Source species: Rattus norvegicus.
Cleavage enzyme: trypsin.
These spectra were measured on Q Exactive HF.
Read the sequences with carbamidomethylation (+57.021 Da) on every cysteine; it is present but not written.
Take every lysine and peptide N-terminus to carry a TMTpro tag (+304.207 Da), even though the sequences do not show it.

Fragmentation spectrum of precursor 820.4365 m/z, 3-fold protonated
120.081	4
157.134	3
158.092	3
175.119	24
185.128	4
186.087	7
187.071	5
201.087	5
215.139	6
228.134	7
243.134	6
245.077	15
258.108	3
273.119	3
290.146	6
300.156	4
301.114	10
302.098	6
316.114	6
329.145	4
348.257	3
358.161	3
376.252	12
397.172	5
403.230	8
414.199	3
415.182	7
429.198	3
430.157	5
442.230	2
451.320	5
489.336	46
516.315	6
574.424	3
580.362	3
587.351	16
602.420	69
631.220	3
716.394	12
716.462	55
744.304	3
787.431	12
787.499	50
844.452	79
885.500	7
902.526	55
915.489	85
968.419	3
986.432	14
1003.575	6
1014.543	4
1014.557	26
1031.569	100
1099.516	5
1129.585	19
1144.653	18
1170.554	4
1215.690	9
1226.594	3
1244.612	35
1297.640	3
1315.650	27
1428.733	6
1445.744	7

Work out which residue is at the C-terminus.
Arginine [R].

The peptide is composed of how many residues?
Peptide length = 21 residues.

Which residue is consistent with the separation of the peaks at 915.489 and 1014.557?
Gap 99.068: valine (V), residue mass 99.068.

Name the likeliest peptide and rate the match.
ALINADELAN(deam)DVAGAEALLDR
Probability: 99%
Also possible: -

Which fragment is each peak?
175.119 is y1 +R | 290.146 is y2 +D | 403.230 is y3 +L | 516.315 is y4 +L | 587.351 is y5 +A | 716.394 is y6 +E | 787.431 is y7 +A | 844.452 is y8 +G | 915.489 is y9 +A | 1014.557 is y10 +V | 1129.585 is y11 +D | 1244.612 is y12 +N(deam) | 1315.650 is y13 +A | 1428.733 is y14 +L | 376.252 is b1 +A | 489.336 is b2 +L | 602.420 is b3 +I | 716.462 is b4 +N | 787.499 is b5 +A | 902.526 is b6 +D | 1031.569 is b7 +E | 1144.653 is b8 +L | 1215.690 is b9 +A | 1445.744 is b11 +N(deam)D | 158.092 is y1-17 | 273.119 is y2-17 | 1226.594 is y12-18 | 1297.640 is y13-18 | 885.500 is b6-17 | 1014.543 is b7-17 | 348.257 is a1 | 574.424 is a3 | 1003.575 is a7 | 157.134 is int(LA-28) | 185.128 is int(LA) | 186.087 is int(NA) | 187.071 is int(AD) | 201.087 is int(AE) | 215.139 is int(EL-28) | 228.134 is int(IN) | 243.134 is int(EL) | 245.077 is int(DE) | 258.108 is int(GAE) | 300.156 is int(LAN(deam)) | 301.114 is int(NAD) | 302.098 is int(AN(deam)D) | 316.114 is int(ADE) | 329.145 is int(AGAE) | 358.161 is int(DEL) | 414.199 is int(INAD) | 415.182 is int(LAN(deam)D) | 429.198 is int(ADEL) | 430.157 is int(NADE)

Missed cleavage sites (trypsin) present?
Missed cleavages: none.